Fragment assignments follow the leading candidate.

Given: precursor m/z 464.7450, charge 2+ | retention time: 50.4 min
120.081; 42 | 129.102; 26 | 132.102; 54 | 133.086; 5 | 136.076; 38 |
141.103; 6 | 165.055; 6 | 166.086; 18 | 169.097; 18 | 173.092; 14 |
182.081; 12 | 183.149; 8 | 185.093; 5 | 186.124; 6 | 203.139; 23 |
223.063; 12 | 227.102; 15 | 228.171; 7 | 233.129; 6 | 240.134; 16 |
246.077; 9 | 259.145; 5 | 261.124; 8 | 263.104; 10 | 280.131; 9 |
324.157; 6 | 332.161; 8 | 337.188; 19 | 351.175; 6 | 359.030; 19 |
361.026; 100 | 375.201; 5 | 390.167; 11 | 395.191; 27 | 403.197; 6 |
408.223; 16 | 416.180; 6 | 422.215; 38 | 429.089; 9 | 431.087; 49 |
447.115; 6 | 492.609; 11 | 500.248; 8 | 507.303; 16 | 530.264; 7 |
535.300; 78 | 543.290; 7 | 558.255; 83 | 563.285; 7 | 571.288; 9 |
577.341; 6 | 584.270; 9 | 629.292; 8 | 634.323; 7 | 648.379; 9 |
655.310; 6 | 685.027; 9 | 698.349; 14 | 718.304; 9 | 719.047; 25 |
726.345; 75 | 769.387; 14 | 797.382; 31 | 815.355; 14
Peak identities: [(558.255, "b5"), (726.345, "b7"), (132.102, "y1"), (136.076, "immonium Y"), (797.382, "b8"), (395.191, "PEPA internal"), (203.139, "y2"), (337.188, "PAPA internal"), (240.134, "APA internal"), (408.223, "PAPAA internal"), (698.349, "a7"), (769.387, "a8"), (390.167, "b3"), (261.124, "b2"), (530.264, "a5"), (563.285, "PEPAPA internal"), (655.310, "b6"), (324.157, "PEP internal"), (233.129, "a2")]
Match: YPEPAPAAL
Confidence: very likely
PTMs: none
Chemical formula: C44H65N9O13
Monoisotopic mass: 927.4702 Da
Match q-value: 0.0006
Organism: Homo sapiens
Observed mass: 927.475 Da
Order not fixed by the main ion series: Y1-P2, P4-A5
Probable second peptide in the scan: HAAAALINF/2 at m/z 464.26, with y1 166.086, y2 280.131, b4 351.175, b5 422.215, b6 535.300, b7 648.379

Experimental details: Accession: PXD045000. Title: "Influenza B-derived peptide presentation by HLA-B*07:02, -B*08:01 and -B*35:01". The sample originates from Homo sapiens. The study identifies influenza B virus peptides presented by HLA-B*07:02, -B*08:01 and -B*35:01, using C1R B-lymphoblastoid cells transfected with each allele, infected with influenza B or left uninfected, and profiling HLA class I immunopeptidomes. This deposit holds the uninfected C1R.B*07:02 and C1R.B*35:01 samples, each split into 9 peptide fraction pools. Recorded for this sample: strain: C1R.B*35:01; material: B-lymphoblastoid cells; genotype: transfected with HLA-B*35:01; treatment: uninfected; extract: HLA class I peptides immunopurified with W6/32 antibody; fraction: pool 5. A protease was not used on the sample before the peptides were measured. The spectra were recorded on Q Exactive.